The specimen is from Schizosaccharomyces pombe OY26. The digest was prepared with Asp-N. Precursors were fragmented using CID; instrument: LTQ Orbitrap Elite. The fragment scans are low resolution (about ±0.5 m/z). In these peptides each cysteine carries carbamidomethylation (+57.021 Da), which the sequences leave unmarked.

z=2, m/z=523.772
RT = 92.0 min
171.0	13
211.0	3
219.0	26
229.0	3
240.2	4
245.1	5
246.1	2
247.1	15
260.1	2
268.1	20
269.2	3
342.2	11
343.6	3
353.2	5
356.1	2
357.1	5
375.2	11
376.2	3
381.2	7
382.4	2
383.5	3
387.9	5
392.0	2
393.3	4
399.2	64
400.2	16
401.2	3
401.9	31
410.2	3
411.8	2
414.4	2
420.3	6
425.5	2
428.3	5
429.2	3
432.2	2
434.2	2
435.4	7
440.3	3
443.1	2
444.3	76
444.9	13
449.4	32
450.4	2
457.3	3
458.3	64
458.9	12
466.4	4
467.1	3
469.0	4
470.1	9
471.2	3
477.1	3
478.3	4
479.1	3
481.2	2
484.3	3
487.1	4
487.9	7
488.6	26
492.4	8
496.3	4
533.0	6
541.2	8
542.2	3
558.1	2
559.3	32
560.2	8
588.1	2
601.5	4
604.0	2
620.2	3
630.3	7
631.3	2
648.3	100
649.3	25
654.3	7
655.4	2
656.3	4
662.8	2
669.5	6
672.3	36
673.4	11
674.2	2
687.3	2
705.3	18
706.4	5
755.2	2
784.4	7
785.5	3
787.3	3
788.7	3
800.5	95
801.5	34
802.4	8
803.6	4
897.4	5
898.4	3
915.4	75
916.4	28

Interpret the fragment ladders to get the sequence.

Precursor at m/z 523.772 and 2+, hence neutral mass 1045.529 Da.

The y series is read from the C-terminus and starts from water plus a proton (19.018):
y2 245.1: +226.1 = a gap consistent with E + P, or L/I + L/I
y3 342.2: +97.1 = P
y4 399.2: +57.0 = G
y5 559.3: +160.1 = C(+57.02)
y6 672.3: +113.0 = L/I
y7 800.5: +128.2 = K/Q
What remains between the final y ion and the whole peptide (MH+)? 246.0 = a gap consistent with D + M, or F + V, or M(+15.99) + V

b series | from N-terminus | start H+ (1.007):
b2 247.1: +246.1 = a gap consistent with D + M, or F + V, or M(+15.99) + V
b3 375.2: +128.1 = K/Q
b5 648.3: +273.1 = a gap consistent with C(+57.02) + L/I, or S + W
b6 705.3: +57.0 = G
b8 915.4: +210.1 = a gap consistent with L/I + P
What is left from the last b ion to MH+ less water: 113.1 = L/I

The complement of y 245.1 lies 113.0 from b 915.4: L/I

Partial sequence: <246.1>(K/Q)LCGPLL. Any L could be I.

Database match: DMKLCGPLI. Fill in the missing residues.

Gap 246.1 -> DM (246.067)
Whole peptide: calculated 1045.530 Da, measured 1045.529.

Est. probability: 0.99
Ions assigned: 219.0 [a2]; 229.0 [b2-H2O]; 245.1 [y2]; 247.1 [b2]; 342.2 [y3]; 357.1 [b3-H2O]; 375.2 [b3]; 376.2 [b3 13C]; 399.2 [y4]; 400.2 [y4 13C]; 401.9 [b7++]; 458.3 [b8++]; 541.2 [y5-H2O]; 542.2 [y5-H2O 13C]; 559.3 [y5]; 560.2 [y5 13C]; 630.3 [b5-H2O]; 648.3 [b5]; 649.3 [b5 13C]; 672.3 [y6]; 673.4 [y6 13C]; 687.3 [b6-H2O]; 705.3 [b6]; 706.4 [b6 13C]; 784.4 [b7-H2O]; 785.5 [b7-H2O 13C]; 800.5 [y7]; 801.5 [y7 13C]; 897.4 [b8-H2O]; 915.4 [b8]; 916.4 [b8 13C]